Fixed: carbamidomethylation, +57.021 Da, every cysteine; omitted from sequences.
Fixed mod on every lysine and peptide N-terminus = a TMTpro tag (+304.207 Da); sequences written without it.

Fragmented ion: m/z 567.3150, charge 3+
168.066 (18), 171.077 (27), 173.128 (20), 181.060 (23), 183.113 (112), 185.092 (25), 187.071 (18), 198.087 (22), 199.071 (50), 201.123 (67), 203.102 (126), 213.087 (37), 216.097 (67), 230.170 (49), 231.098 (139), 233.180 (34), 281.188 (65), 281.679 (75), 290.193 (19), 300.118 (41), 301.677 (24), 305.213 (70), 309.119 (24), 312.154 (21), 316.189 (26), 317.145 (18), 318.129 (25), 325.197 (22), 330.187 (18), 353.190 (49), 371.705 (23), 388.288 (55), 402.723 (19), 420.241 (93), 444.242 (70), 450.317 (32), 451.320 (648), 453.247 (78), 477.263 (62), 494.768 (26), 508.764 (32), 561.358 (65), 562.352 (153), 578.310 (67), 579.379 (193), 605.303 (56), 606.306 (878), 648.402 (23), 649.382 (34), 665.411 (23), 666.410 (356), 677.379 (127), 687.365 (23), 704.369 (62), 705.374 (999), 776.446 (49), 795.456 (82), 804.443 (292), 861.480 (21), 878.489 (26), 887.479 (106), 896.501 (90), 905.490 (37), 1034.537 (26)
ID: N[Deamidated]GEVVTESQK (prob. 99%)
Molecular formula: C60[13C]14H124N14[15N]4O26 | Monoisotopic mass: 1698.9285 Da | Error: -3.1 ppm | Intensity explained: 84% | Species: Homo sapiens | Neutral mass: 1698.923 Da
What each peak is:
b4: 705.374
b3: 606.306
y1: 451.320
y3: 666.410
b5: 804.443
y2: 579.379
y2-NH3: 562.352
int(TE): 231.098
a4: 677.379
int(TE-CO): 203.102
int(VT-H2O): 183.113
b6-H2O: 887.479
b1: 420.241
y5: 896.501
y4: 795.456
y2-NH3^2: 281.679
whole tag: 305.213
a3: 578.310
int(SQ): 216.097
int(VT): 201.123
b2: 477.263
a5: 776.446
int(TES-H2O): 300.118
int(TE-H2O): 213.087
b6: 905.490
y3-NH3: 649.382
y5-H2O: 878.489
b7: 1034.537
int(TES): 318.129
y3-H2O: 648.402
b4-H2O: 687.365
int(SQ-H2O): 198.087
y3-NH3^2: 325.197
int(VT-CO): 173.128
y2^2: 290.193
int(GE): 187.071

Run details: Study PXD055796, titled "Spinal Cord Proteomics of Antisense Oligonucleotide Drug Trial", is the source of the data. The sample was obtained from Homo sapiens. Sample conditions: run type: fraction series; material: spinal cord tissue; extract: high-pH reversed-phase peptide fraction; fraction: 43. Digest: trypsin. Tandem mass spectra were obtained on Orbitrap Astral by means of HCD fragmentation.